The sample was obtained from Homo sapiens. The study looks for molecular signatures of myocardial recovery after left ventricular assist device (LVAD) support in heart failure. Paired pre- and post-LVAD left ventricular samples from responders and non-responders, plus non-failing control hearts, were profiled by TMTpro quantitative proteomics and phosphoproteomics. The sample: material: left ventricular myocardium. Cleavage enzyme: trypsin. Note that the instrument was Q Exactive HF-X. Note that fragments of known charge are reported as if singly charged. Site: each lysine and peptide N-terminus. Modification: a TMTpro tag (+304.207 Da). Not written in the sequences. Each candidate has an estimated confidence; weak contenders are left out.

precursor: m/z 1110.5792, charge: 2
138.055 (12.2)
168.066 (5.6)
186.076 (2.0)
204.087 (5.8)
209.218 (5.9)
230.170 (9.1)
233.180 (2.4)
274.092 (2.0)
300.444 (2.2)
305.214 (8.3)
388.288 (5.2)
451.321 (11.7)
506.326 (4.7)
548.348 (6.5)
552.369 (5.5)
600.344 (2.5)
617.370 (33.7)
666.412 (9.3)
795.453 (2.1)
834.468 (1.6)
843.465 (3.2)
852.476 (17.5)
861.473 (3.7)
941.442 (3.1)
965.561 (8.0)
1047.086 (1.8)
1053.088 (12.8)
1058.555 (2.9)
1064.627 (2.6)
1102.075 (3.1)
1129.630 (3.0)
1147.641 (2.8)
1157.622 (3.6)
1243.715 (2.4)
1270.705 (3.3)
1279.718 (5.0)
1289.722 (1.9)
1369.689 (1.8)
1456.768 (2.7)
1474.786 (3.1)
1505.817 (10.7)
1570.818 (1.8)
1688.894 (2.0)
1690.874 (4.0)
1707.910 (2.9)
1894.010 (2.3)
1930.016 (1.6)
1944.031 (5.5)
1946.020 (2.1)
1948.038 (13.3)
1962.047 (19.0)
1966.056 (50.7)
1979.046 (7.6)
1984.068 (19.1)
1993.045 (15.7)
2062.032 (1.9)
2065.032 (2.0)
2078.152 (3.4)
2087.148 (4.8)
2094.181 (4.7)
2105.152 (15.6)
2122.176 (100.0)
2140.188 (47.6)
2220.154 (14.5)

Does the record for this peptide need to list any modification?
Yes. Reportable: phosphorylation on S3.

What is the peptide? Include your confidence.
SRS[Phospho]PESQVIGENTK [98%]

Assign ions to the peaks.
305.214: intact tag
451.321: y1
548.348: b2
552.369: y2
617.370: b3-H3PO4
666.412: y3
795.453: y4
834.468: y5-H2O
843.465: b5-H3PO4
852.476: y5
941.442: b5
965.561: y6
1058.555: b7-H3PO4
1064.627: y7
1102.075: prec-NH3++
1157.622: b8-H3PO4
1270.705: b9-H3PO4
1279.718: y9
1456.768: b11-H3PO4
1505.817: y11
1570.818: b12-H3PO4
2220.154: prec

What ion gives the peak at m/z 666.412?
The peak at m/z 666.412 is the ion y3, which here means the last 3 residues (NTK), charge 1+.

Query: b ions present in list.
b2 and b5.

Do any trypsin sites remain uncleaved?
1, after R2.